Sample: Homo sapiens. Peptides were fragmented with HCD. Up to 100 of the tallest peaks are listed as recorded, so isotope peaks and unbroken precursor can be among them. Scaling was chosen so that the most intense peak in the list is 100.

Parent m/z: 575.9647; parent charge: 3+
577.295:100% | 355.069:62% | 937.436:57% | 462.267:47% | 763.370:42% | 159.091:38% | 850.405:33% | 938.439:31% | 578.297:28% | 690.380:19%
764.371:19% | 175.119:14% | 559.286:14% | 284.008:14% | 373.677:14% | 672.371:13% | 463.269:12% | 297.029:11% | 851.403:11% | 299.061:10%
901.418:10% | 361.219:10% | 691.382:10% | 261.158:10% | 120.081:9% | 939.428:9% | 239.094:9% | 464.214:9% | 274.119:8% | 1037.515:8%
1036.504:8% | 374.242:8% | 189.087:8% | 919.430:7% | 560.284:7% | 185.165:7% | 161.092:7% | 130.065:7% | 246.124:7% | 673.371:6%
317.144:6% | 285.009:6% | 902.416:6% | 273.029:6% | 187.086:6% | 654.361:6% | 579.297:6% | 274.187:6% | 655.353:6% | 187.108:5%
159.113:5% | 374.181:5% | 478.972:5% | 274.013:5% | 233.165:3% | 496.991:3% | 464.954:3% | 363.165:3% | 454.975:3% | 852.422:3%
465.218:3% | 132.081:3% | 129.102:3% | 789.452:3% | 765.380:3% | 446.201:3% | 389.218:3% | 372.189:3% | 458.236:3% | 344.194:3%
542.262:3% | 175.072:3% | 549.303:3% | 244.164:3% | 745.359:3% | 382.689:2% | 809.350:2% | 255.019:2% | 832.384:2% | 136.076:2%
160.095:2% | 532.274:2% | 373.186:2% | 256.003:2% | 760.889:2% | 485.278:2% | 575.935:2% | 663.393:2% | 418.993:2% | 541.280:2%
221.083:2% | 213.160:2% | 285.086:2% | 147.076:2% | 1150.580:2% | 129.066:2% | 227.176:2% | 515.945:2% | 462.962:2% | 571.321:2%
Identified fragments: y1 +R = 175.119, y2 +V = 274.187, y3 +S = 361.219, y4 +T = 462.267, y6 +WD = 763.370, y7 +S = 850.405, y8 +S = 937.436, y9 +V = 1036.504, b2 +TS = 189.087, b3 +Q = 317.144, b4 +F = 464.214, b6 +LL = 690.380, b7 +V = 789.452, y3-NH3 = 344.194, y6-H2O = 745.359, y6-H2O^2+ = 373.186, y6-NH3^2+ = 373.677, y8-H2O = 919.430, y13-NH3^2+ = 760.889, b4-H2O = 446.201, b5-H2O = 559.286, b6-H2O = 672.371, a2 = 161.092, int SS-CO = 147.076, int VS-CO = 159.113, int SS = 175.072, int LV-CO = 185.165, int VS = 187.108, int LV = 213.160, int LL = 227.176, int FL-CO = 233.165, int SW-CO = 246.124, int FL = 261.158, int SW = 274.119, int SQF = 363.165, int FLL = 374.242, int QFL = 389.218, imm. F = 120.081, imm. W = 159.091, imm. W M+1 = 160.095, y6-NH3^2+ M+1 = 374.181, y4 M+1 = 463.269, b4 M+1 = 465.218, b6-H2O M+1 = 673.371, b6 M+1 = 691.382, y6 M+1 = 764.371, y6 M+2 = 765.380, y7 M+1 = 851.403, y8 M+1 = 938.439, y9 M+1 = 1037.515
Best match: TSQFLLVSSWDTSVR, probability 99%
Chemical formula: C77H120N20O25
Precursor error: -0.6 ppm
Share of listed intensity explained: 59%
Cleavages seen: 11 of 14
From protein: Mitotic checkpoint protein BUB3 (BUB3, O43684)
Location: 26-40